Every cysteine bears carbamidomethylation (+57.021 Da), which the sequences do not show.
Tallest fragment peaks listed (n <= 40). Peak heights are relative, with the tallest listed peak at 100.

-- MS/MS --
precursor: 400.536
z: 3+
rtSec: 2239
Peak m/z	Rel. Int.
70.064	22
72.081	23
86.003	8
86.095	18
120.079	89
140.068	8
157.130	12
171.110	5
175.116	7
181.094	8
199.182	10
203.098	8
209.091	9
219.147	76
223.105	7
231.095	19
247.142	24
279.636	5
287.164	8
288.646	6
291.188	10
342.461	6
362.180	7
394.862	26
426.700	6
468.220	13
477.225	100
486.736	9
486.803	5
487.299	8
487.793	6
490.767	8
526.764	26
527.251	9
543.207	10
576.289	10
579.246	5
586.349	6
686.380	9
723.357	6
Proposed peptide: FVTEFHTYR
Estimated confidence: fairly confident
Calculated mass: 1198.5771 Da
Backbone bonds with an ion: 6 of 8
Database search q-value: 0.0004
Protein match: Pyrabactin resistance 1 protein (A0A6G8IS14)
Location: 42-50
Measured neutral mass: 1198.586 Da
Assigned peaks:
175.12: y1
576.29: y4
288.65: y4²⁺
723.36: y5
362.18: y5²⁺
426.70: y6²⁺
477.23: y7²⁺
526.76: y8²⁺
247.14: b2
279.64: y4-H2O²⁺
468.22: y7-H2O²⁺
219.15: a2
394.86: parent-NH3³⁺
231.10: TE internal
72.08: Imm-V
120.08: Imm-F

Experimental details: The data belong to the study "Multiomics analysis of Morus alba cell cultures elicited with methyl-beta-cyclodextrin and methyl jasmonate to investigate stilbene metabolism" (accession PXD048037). organism=Morus alba. Sample details: material: suspension culture cells; extract: total protein, phenol extraction, tryptic digest. The protease used was trypsin. Fragmentation: CID; instrument: 6550 iFunnel Q-TOF LC/MS.